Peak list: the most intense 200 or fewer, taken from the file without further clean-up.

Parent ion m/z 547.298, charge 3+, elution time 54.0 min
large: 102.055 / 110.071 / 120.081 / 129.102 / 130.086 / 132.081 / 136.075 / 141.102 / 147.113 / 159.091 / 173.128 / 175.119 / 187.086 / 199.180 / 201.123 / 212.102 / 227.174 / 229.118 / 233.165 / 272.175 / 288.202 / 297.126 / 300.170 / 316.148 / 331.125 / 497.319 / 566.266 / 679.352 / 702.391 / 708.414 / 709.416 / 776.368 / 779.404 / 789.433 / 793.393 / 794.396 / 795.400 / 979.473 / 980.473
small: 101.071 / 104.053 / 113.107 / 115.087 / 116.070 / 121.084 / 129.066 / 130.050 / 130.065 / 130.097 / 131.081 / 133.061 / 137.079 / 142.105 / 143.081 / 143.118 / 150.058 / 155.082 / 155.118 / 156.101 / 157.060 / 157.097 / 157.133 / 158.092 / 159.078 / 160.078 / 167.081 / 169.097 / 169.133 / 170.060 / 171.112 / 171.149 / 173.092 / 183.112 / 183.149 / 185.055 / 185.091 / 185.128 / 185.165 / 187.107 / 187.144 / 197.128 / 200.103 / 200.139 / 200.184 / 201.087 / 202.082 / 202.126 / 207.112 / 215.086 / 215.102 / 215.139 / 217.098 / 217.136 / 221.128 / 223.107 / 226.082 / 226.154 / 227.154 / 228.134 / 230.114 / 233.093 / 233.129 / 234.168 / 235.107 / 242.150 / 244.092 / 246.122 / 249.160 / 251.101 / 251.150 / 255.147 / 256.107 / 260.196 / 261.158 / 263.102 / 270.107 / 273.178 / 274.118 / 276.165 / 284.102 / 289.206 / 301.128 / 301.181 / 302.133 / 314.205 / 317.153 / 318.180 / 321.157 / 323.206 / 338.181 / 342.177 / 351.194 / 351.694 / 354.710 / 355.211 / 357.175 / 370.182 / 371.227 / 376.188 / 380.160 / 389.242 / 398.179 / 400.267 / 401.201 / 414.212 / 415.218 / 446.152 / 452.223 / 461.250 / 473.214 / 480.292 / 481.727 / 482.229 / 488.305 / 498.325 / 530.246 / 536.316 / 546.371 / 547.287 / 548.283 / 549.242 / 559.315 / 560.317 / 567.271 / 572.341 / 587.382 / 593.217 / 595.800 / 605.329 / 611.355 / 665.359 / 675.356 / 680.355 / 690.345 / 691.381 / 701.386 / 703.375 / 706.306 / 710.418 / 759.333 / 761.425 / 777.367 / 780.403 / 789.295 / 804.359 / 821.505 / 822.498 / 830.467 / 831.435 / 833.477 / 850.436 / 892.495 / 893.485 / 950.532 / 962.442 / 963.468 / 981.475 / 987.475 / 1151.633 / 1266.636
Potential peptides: {"LLFDSNEIPNPPKR": 0.90}
PTMs: none; Chemical formula: C74H118N20O22; Matched intensity: 23%; Backbone bonds with an ion: 9 of 13; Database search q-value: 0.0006; Measured neutral mass: 1638.872 Da; Order not fixed by the main ion series: D4-N6, P12-K13
Peak labels:
102.055  immonium E
120.081  immonium F
121.084  immonium F 13C
158.092  y(1)-17
175.119  y(1)
199.180  a(2)
200.184  a(2) 13C
227.174  b(2)
249.160  y(4)^2
323.206  PPK internal
331.125  SNE internal
354.710  y(6)^2
357.175  NEI internal
376.188  LFD internal
400.267  y(3)
446.152  DSNE internal
480.292  y(4)-17
497.319  y(4)
498.325  y(4) 13C
611.355  y(5)
690.345  b(6)
691.381  y(6)-17
708.414  y(6)
709.416  y(6) 13C
710.418  y(6) 13C2
821.505  y(7)
950.532  y(8)
1266.636  y(11)

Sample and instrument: The sample under study is from Drosophila melanogaster. Digestion was done with trypsin. Precursors were fragmented using HCD; instrument: Q Exactive.